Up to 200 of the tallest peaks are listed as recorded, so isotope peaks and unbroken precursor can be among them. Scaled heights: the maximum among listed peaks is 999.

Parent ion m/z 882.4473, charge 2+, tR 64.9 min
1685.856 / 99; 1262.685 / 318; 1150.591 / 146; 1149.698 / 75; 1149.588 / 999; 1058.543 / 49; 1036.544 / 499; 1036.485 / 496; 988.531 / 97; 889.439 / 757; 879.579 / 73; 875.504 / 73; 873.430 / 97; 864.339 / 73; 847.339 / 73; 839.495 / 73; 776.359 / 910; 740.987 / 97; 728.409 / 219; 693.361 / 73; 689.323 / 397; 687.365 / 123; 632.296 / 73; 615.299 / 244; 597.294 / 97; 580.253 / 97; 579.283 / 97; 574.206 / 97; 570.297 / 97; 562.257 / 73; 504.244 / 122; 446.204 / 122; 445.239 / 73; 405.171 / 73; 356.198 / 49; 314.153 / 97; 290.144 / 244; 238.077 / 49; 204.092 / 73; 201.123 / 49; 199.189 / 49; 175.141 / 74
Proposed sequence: STAGGQILFLSGQVDDR
ID confidence: 99%
Modified residues: none | Calculated mass: 1762.8850 Da | Precursor mass error: -2.8 ppm | Matched intensity: 68% | Backbone bonds with an ion: 10 of 16 | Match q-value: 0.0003 | Order not shown by the fragments: S1-Q6, D16-R17
Annotation: 1149.59 [y10], 776.36 [y7], 889.44 [y8], 1036.49 [y9], 689.32 [y6], 1262.69 [y11], 290.14 [y2], 615.30 [b7], 1150.59 [y10 M+1], 687.37 [y12-NH3^2], 504.24 [y4], 597.29 [b7-H2O], 873.43 [p-H2O^2], 988.53 [b10], 405.17 [y3], 632.30 [y5], 201.12 [int LS], 1058.54 [b11-NH3]

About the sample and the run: The study asks how abscisic acid signalling through protein phosphorylation changes during after-ripening, when barley seed dormancy is lost. Phosphoproteomes of embryos from barley grains were compared. Conditions of this sample: organism: Hordeum vulgare; material: seed embryo; extract: phosphopeptide enrichment (HAMMOC). Proteins were subjected to digestion with trypsin. Recorded on TripleTOF 5600.